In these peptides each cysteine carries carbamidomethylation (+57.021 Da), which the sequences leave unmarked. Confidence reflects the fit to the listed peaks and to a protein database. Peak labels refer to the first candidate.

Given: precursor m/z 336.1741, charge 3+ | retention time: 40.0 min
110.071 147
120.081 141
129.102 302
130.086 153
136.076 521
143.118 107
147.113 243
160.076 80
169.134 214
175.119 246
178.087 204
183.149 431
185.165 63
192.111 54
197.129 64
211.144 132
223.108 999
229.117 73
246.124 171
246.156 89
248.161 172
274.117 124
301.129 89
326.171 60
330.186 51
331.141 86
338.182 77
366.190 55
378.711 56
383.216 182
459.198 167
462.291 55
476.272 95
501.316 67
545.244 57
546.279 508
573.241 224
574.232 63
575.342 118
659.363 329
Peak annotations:
  110.071 imm(H)
  136.076 imm(Y)
  175.119 y1
  183.149 int(PL-28)
  192.111 y3^2
  211.144 int(PL)
  223.108 a2
  246.156 y2
  301.129 int(YH)
  330.186 y5^2
  366.190 y3-17
  378.711 y6^2
  383.216 y3
  546.279 y4
  659.363 y5
Best candidate: SYPLYHAR
Confidence in the match: almost certain, 99%
PTMs: none; Calculated mass: 1005.5032 Da; Precursor mass error: -2.7 ppm; Backbone bonds with an ion: 6 of 7; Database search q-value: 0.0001; Precursor neutral mass: 1005.500 Da; Residues whose order the peaks leave open: S1-Y2

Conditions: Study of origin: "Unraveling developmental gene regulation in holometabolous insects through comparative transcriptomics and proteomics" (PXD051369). The sample derives from Bombyx mori. Recorded for this sample: material: whole animal; time: egg, freshly laid (white); stage: egg. Enzymatic digestion was performed using trypsin. Precursors were fragmented using HCD; instrument: Orbitrap Exploris 480.